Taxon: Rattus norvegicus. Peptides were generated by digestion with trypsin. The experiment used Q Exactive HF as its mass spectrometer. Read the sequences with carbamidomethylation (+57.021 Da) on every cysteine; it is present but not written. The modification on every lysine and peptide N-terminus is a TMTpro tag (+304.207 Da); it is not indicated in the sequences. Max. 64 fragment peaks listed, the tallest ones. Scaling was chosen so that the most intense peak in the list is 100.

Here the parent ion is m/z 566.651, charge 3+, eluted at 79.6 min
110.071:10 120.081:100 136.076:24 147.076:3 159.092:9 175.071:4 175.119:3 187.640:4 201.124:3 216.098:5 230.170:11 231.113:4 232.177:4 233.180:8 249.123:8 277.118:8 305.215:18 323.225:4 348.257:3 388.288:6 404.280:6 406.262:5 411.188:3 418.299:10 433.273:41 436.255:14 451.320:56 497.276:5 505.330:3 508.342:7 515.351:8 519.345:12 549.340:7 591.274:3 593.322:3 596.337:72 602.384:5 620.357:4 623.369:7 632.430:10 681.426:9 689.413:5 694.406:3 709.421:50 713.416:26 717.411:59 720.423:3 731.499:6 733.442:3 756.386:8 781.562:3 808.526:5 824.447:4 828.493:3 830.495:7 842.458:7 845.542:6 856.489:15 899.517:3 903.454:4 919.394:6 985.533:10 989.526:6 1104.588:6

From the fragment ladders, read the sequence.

A precursor at m/z 566.651 with charge 3+ means a neutral mass of 1696.931 Da.

y series, C-terminal end first, starting from the mass of water plus a proton (19.018):
y1 451.320: +432.302 = K(+304.21)
y3 713.416: +262.096 = a gap that may be D + F, or M + M (this step gives no order)
y4 842.458: +129.042 = E
y5 989.526: +147.068 = F
Difference between MH+ and the last y ion: 708.41 = a gap of unknown composition

b series, read from the N-terminus, beginning at a proton (1.007):
b1 433.273: +432.266 = Q with the terminal +304.21
b2 596.337: +163.064 = Y
b3 709.421: +113.084 = L/I
b4 856.489: +147.068 = F
b5 985.533: +129.044 = E
Gap between the last b ion and the whole peptide (MH+, less water): 694.39 = a gap of unknown composition

Together the steps give QYLFE(262.096 Da)K, with each open stretch written as its mass. Leu and Ile weigh the same, so both are written L.

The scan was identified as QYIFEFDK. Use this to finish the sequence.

FD weighs 262.095, for the gap of 262.096.
Peptide mass: 1696.932 Da (calculated).

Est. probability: 0.99
Labelled peaks:
451.32,y1
713.42,y3
842.46,y4
989.53,y5
433.27,b1
596.34,b2
709.42,b3
856.49,b4
985.53,b5
824.45,y4-H2O
681.43,a3
828.49,a4
249.12,internal FE-CO
277.12,internal FE
120.08,imm F
136.08,imm Y
305.22,whole tag